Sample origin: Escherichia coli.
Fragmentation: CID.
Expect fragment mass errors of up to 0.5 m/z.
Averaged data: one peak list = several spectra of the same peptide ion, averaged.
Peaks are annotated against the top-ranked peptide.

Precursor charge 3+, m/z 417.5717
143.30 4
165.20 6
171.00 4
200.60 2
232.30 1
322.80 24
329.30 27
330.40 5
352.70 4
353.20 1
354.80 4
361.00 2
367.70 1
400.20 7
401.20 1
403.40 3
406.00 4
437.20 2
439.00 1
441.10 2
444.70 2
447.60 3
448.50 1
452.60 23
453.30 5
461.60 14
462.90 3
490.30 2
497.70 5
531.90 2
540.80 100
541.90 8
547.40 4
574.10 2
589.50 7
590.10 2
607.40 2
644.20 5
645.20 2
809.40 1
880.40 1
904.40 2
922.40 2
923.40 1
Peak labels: 540.80 -> y10++, 329.30 -> y3, 322.80 -> y6++, 452.60 -> b9-H2O++, 461.60 -> b9++, 400.20 -> y4, 165.20 -> y3++, 644.20 -> y6, 547.40 -> y5, 171.00 -> b2, 352.70 -> b7++, 607.40 -> b6, 645.20 -> y6 isotope, 401.20 -> y4 isotope
Peptide call: GLSIHVPFAPGR - 99%
PTMs: none; Calculated monoisotopic mass: 1249.6931 Da; Intensity explained: 74%; Backbone bonds with an ion: 5 of 11; From protein: Catalase-peroxidase (katG, P13029); Species: Escherichia coli